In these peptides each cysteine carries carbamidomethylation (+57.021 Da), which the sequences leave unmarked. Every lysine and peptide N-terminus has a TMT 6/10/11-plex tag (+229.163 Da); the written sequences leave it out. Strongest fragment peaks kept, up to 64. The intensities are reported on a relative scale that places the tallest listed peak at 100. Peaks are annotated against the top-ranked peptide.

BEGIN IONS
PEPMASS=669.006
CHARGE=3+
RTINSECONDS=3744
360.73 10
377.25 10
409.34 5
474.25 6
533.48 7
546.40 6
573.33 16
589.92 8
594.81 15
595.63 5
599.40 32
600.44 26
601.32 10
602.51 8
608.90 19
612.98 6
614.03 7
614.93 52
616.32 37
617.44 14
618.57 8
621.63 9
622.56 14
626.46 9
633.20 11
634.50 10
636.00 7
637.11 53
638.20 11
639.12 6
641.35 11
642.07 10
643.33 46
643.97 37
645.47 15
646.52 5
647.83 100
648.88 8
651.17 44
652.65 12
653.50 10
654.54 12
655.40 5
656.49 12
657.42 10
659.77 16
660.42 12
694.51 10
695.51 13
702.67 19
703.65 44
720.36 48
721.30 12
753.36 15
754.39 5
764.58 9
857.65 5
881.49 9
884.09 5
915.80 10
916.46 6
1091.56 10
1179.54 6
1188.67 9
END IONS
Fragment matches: 616.32 = y5+ | 753.36 = y6+ +H | 377.25 = y6++ | 881.49 = y7+ +Q | 1091.56 = y9+ +PL | 546.40 = y9++ | 1188.67 = y10+ +P | 594.81 = y10++ | 643.33 = y11++ +P | 474.25 = b2+ +DE | 573.33 = b3+ +V | 720.36 = b4+ +M[Oxidation] | 695.51 = b10++ | 634.50 = y11-H2O++ | 617.44 = y5+ iso1 | 721.30 = b4+ iso1 | 754.39 = y6+ iso1
Likeliest peptide: DEVM[Oxidation]PPPLQHPQTDR
Conf.: 0.99
Elemental formula: C83[13C]4H138N23[15N]O28S | Explained intensity: 27% | Backbone bonds with an ion: 8 of 14 | Protein match: Striatin-interacting protein 1 (Strip1, Q8C079) | Residues: 401-415 | Taxon: Mus musculus | Precursor neutral mass: 2003.996 Da

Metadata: Sample origin: Mus musculus. The enzyme used for digestion was trypsin. The mass spectrometer used was Orbitrap Fusion Lumos, with CID as the fragmentation method. Low-resolution MS/MS; allow 0.5 m/z on fragment masses.